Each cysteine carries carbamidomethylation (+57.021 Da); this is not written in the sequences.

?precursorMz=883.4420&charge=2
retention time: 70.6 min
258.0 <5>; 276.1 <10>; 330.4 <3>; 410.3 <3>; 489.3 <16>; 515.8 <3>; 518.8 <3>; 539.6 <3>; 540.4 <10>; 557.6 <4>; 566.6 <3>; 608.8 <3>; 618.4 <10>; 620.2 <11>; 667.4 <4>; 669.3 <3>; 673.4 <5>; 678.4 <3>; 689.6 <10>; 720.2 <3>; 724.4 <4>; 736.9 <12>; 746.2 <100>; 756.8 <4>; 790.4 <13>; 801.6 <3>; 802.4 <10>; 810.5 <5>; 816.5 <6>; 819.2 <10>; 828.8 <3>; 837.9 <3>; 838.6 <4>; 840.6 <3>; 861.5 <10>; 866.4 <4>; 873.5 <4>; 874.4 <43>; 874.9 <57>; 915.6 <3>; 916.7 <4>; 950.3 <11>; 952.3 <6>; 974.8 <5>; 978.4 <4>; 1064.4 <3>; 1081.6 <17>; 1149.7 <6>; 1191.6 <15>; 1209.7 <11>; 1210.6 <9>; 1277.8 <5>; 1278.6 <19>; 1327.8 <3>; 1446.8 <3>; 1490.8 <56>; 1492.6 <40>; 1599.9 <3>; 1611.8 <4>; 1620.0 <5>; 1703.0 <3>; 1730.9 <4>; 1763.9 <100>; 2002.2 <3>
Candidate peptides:
  FKPLAQMCTAENVEK - confident, 99%
Mods: only the fixed ones | Formula: C76H124N20O24S2 | Calculated monoisotopic mass: 1764.8539 Da | Intensity explained: 51% | Protein: enoyl-CoA hydratase (dnm_055620, A0A975BPW0) | Protein positions: 583-597 | Protein's organism: Desulfonema magnum | Neutral mass: 1764.869 Da | Stretches of unproven order: F1-K2, P3-A5, N12-E14
Labelled peaks: 276.1 = y2 or b2, 489.3 = y4, 540.4 = b5-NH3, 557.6 = b5, 618.4 = y5, 667.4 = b6-H2O, 689.6 = y6, 736.9 = y13-H2O++ or b13-H2O++, 746.2 = y13++ or b13++, 790.4 = y7, 816.5 = b7, 874.9 = p-H2O++, 950.3 = y8, 1064.4 = y9-NH3, 1081.6 = y9, 1191.6 = y10-H2O, 1209.7 = y10, 1210.6 = y10 isotope, 1277.8 = b11, 1490.8 = y13, 1620.0 = b14

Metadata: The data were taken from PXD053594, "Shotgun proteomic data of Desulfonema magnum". The analysed material came from Desulfonema magnum str. Montpellier. Protease for the digest: trypsin. MS instrument: Bruker Daltonics amaZon series. The fragment scans are low resolution (about ±0.5 m/z).